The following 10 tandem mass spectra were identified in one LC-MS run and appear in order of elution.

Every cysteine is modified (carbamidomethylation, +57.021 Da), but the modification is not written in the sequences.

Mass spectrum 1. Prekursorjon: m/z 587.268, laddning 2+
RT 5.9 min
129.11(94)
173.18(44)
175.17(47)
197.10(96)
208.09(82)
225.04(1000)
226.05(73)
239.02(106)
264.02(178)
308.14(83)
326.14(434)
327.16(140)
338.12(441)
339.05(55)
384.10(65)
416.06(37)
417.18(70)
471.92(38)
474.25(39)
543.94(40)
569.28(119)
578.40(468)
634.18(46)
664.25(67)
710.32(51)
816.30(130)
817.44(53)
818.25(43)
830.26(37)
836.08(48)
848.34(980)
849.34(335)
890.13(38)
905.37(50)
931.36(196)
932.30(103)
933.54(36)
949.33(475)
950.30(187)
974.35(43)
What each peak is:
y1 +R 175.17
y2 +Y 338.12
y5 +PND 664.25
y7 +PS 848.34
y8 +T 949.33
y9++ +H 543.94
b2 +SH 225.04
b3 +T 326.14
y7-H2O 830.26
y8-H2O 931.36
b3-H2O 308.14
a2 197.10
precursor-H2O++ 578.40
y7 M+1 849.34
y8-H2O M+1 932.30
y8 M+1 950.30
Peptide: SHTPSPNDYR (confidence 0.99)
PTMs: none | Protein: Myozenin-3 (MYOZ3, Q8TDC0) | Position in protein: 183-192

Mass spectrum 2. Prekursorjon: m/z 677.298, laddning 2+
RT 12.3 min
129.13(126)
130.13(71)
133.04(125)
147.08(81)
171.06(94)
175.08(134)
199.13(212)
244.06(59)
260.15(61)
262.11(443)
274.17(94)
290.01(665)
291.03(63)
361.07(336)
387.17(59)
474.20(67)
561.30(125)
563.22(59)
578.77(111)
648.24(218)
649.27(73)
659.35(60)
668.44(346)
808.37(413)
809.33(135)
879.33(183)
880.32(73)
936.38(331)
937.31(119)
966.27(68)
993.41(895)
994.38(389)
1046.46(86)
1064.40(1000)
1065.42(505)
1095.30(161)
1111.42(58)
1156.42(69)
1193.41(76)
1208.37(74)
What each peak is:
y1 +R 175.08
y2 +V 274.17
y3 +I 387.17
y4 +S 474.20
y5 +S 561.30
y6 +S 648.24
y7 +C 808.37
y8 +A 879.33
y9 +G 936.38
y10 +G 993.41
y11 +A 1064.40
y12 +E 1193.41
b2 +CE 290.01
b3 +A 361.07
y11-H2O 1046.46
a1 133.04
a2 262.11
precursor-H2O++ 668.44
y6 M+1 649.27
y7 M+1 809.33
y9 M+1 937.31
y10 M+1 994.38
y11 M+1 1065.42
Peptide: CEAGGACSSSIVR (confidence 0.99)
PTMs: only the fixed ones | Protein: Obscurin (OBSCN, Q5VST9) | Position in protein: 3167-3179

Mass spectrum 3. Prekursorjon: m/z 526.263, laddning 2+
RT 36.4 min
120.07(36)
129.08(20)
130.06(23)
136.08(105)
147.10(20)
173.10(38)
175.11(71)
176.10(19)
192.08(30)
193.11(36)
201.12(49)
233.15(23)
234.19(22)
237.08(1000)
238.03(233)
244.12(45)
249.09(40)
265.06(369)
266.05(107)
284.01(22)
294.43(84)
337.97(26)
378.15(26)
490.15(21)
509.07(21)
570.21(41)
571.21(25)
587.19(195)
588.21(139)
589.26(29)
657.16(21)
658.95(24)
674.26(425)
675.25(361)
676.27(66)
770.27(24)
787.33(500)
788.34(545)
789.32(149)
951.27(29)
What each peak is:
y1 +R 175.11
y3 +WE 490.15
y4 +P 587.19
y4++ 294.43
y5 +S 674.26
y6 +I 787.33
b2 +TY 265.06
b3 +I 378.15
y4-NH3 570.21
y5-NH3 657.16
y6-NH3 770.27
a2 237.08
immonium Y 136.08
Peptide: TYISPWER (confidence 0.99)
PTMs: none | Protein: Myozenin-1 (MYOZ1, Q9NP98) | Position in protein: 183-190

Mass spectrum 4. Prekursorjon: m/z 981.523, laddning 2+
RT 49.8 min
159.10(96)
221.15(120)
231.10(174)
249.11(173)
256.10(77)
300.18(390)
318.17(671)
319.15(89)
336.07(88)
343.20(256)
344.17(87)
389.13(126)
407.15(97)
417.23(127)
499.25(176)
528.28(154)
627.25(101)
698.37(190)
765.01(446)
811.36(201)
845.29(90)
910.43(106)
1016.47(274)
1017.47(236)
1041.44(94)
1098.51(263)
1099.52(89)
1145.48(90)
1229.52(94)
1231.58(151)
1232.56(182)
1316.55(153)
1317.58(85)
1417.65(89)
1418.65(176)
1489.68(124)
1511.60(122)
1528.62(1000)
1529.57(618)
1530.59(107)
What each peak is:
y3 +PVK 343.20
y6 +GGA 528.28
y10 1016.47
y12 +SK 1231.58
y13 +W 1417.65
y16++ +SLA 845.29
b3-H2O 256.10
immonium W 159.10
Peptide: SSVSLAWSKPIYDGGAPVK (confidence 0.90)
PTMs: none | Protein: Titin (TTN, Q8WZ42) | Position in protein: 25944-25962

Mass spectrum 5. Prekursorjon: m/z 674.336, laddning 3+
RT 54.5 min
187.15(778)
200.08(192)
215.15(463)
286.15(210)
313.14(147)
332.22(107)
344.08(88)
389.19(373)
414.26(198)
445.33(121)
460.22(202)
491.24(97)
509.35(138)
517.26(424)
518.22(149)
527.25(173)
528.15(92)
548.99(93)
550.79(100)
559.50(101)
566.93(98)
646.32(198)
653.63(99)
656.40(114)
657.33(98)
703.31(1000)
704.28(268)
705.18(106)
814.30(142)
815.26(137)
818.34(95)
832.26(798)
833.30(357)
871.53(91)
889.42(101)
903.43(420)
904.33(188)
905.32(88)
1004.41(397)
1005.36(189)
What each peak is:
y4 332.22
y5 +G 389.19
y6 +A 460.22
y7 +G 517.26
y8 +E 646.32
y9 +G 703.31
y10 +E 832.26
y11 +A 903.43
y12 +T 1004.41
y13++ +Q 566.93
b2 +TL 215.15
b3 +A 286.15
b4 +Q 414.26
b5 +L 527.25
b8 +FSG 818.34
b9 +A 889.42
b9++ 445.33
y2-H2O 200.08
y10-H2O 814.30
b6-H2O 656.40
b9-H2O 871.53
b11-H2O++ 550.79
a2 187.15
b5-H2O or b10++ 509.35
y7 M+1 518.22
y9 M+1 704.28
y10 M+1 833.30
y11 M+1 904.33
y12 M+1 1005.36
Peptide: TLAQLFSGAQTAEGEGAGGGAK (confidence 0.99)
PTMs: none | Protein: Myosin-2 (MYH2, Q9UKX2) | Position in protein: 619-640

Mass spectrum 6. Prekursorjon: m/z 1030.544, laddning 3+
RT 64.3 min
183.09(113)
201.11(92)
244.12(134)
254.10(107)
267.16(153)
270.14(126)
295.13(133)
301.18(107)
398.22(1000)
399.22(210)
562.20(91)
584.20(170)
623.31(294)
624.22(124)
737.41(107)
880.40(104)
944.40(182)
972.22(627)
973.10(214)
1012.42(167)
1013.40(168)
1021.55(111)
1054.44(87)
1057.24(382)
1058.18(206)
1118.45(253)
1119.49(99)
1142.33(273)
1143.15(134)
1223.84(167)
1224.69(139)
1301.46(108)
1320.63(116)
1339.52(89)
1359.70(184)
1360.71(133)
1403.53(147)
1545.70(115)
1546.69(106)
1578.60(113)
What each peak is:
y3 +PGK 301.18
y4 +P 398.22
y6 +PQ 623.31
y10 1021.55
y13 +PIK 1359.70
y15 +AD 1545.70
y19++ 972.22
y21++ +GL 1057.24
y23++ +GI 1142.33
y24++ +Y 1223.84
b2 +VT 201.11
b2-H2O 183.09
b3-H2O 254.10
a3 244.12
y4 M+1 399.22
y6 M+1 624.22
y13 M+1 1360.71
y15 M+1 1546.69
Peptide: VTAENEYGIGLPAQTADPIKVAEVPQPPGK (confidence 0.90)
PTMs: none | Protein: Titin (TTN, Q8WZ42) | Position in protein: 24034-24063

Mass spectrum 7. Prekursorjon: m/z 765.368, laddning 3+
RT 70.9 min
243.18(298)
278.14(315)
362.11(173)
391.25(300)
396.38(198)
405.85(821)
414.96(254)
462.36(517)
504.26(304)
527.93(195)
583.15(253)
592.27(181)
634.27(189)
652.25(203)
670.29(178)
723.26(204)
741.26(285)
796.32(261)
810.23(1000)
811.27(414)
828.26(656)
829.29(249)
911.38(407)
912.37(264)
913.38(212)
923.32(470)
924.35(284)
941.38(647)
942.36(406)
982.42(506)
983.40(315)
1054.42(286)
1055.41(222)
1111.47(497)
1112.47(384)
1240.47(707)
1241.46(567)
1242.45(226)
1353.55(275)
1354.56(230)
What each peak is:
y2 +MK 278.14
y3 +L 391.25
y4 +L 504.26
y6 +YE 796.32
y7 +D 911.38
y8 +A 982.42
y9 +E 1111.47
y10 +E 1240.47
y11 +L 1353.55
b6 583.15
b7 +S 670.29
b8 +A 741.26
b9 +S 828.26
b9++ 414.96
b10 +L 941.38
b11 +L 1054.42
b11++ 527.93
b12++ +E 592.27
b7-H2O 652.25
b8-H2O 723.26
b8-H2O++ 362.11
b9-H2O 810.23
b10-H2O 923.32
b10-H2O++ 462.36
b9-H2O M+1 811.27
b9 M+1 829.29
y7 M+1 912.37
b10-H2O M+1 924.35
b10 M+1 942.36
y8 M+1 983.40
b11 M+1 1055.41
y9 M+1 1112.47
y10 M+1 1241.46
y11 M+1 1354.56
Peptide: HGETSASASLLEEADYELLMK (confidence 0.99)
PTMs: none | Protein: Titin (TTN, Q8WZ42) | Position in protein: 1162-1182

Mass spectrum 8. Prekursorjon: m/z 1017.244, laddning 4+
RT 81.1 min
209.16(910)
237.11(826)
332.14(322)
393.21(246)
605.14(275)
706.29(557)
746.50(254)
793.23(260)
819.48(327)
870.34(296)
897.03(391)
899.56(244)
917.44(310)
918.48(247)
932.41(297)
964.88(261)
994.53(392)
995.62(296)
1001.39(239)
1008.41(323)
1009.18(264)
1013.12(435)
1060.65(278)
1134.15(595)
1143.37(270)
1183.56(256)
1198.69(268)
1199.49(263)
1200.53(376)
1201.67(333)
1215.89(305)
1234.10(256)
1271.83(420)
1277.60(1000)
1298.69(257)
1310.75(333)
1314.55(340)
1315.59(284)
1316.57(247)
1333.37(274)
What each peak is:
y3 +FVK 393.21
y7 870.34
y9 +CI 1143.37
y10 +G 1200.53
y11 +N 1314.55
y32+++ 1215.89
y34+++ +LA 1277.60
y35+++ +V 1310.75
b2 +HV 237.11
b16++ 897.03
b24++ 1333.37
y10-NH3 1183.56
b3-H2O 332.14
a2 209.16
y10 M+1 1201.67
y11 M+1 1315.59
Peptide: HVLATLGERLTEDEVEKLMAGQEDSNGCINYEAFVK (confidence 0.90)
PTMs: only the fixed ones | Protein: Myosin light chain 3 (MYL3, P08590) | Position in protein: 155-190

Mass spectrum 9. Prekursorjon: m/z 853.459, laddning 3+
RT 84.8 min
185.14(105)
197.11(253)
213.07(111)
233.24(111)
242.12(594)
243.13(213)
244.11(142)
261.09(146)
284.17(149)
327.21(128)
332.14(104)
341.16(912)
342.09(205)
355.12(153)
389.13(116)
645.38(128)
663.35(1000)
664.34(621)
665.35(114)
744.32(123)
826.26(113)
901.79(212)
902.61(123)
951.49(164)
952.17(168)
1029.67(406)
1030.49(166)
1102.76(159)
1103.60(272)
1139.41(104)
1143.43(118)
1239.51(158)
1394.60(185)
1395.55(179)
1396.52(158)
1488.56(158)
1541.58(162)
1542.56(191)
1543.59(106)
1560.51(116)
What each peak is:
y2 +PK 244.11
y3 +P 341.16
y5++ +PQ 284.17
y6 +P 663.35
y6++ 332.14
y10 1143.43
y13++ +ACL 744.32
y16++ +NTV 901.79
y20++ 1102.76
b3 +AAV 242.12
b4 +L 355.12
y6-H2O 645.38
y11-NH3 1239.51
a4 327.21
Peptide: AAVLFGVVNTVACLDHLDPPQPPK (confidence 0.90)
PTMs: only the fixed ones | Protein: Protein-cysteine N-palmitoyltransferase HHAT-like protein (HHATL, Q9HCP6) | Position in protein: 303-326

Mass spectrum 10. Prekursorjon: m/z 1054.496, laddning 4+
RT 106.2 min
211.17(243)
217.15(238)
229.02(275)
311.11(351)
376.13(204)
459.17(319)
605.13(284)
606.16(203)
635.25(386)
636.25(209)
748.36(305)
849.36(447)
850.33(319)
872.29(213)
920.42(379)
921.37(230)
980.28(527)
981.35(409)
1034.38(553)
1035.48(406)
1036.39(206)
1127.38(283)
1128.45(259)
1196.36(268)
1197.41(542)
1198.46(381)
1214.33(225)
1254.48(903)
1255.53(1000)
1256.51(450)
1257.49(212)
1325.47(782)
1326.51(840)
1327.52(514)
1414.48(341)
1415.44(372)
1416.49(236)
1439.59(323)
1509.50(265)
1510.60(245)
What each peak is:
y5 635.25
y6 +L 748.36
y7 +T 849.36
y8 +A 920.42
y9 +N 1034.38
y10 +Y 1197.41
y11 +G 1254.48
y12 +A 1325.47
b3 +NPV 311.11
b8 980.28
b9 +F 1127.38
b10 +S 1214.33
b12 +EA 1414.48
b10-H2O 1196.36
b27++ or y14 1509.50
y5 M+1 636.25
y8 M+1 921.37
b8 M+1 981.35
y9 M+1 1035.48
y10 M+1 1198.46
b12 M+1 1415.44
Peptide: NPVYEDFDFSEAPMFTQPLVNTYAIAGYNATLNCSVR (confidence 0.90)
PTMs: only the fixed ones | Protein: Myosin-binding protein C, slow-type (MYBPC1, Q00872) | Position in protein: 1035-1071

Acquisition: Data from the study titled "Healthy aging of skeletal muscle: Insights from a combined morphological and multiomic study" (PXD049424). The sample under study is from Homo sapiens. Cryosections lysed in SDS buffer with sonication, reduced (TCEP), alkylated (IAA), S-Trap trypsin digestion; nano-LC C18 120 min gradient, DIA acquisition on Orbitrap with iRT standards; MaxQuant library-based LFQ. Sample details: material: skeletal muscle biopsy; clinical group: healthy (no neuromuscular disorder); extract: whole tissue protein lysate, tryptic digest. Proteins were digested with trypsin. The instrument in this experiment was Orbitrap Fusion Lumos; ions were fragmented by HCD. MS2 resolution: low (0.5 m/z tolerance).